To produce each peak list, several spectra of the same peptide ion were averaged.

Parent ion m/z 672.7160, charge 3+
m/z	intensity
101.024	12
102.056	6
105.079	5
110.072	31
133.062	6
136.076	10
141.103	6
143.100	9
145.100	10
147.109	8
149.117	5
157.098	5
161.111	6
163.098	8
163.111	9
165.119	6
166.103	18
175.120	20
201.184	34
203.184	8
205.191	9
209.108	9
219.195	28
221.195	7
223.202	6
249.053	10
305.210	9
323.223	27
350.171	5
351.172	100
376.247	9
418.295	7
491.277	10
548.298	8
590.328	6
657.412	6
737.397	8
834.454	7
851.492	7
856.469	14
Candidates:
1. (itraq8)-AGDEGK(itraq8)LFGSIGTR (highly likely)
From protein: Large ribosomal subunit protein bL9 (rplI, P0A7R1)
Organism: Escherichia coli
Residues whose order the peaks leave open: G2-D3, E4-L7, G9-T13
Identified fragments:
- imm. E, 102.056
- y1, 175.120
- intact tag, 305.210
- b1, 376.247
- b3, 548.298
- y6, 590.328
- y7, 737.397

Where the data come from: organism=Escherichia coli. Fragmentation | HCD.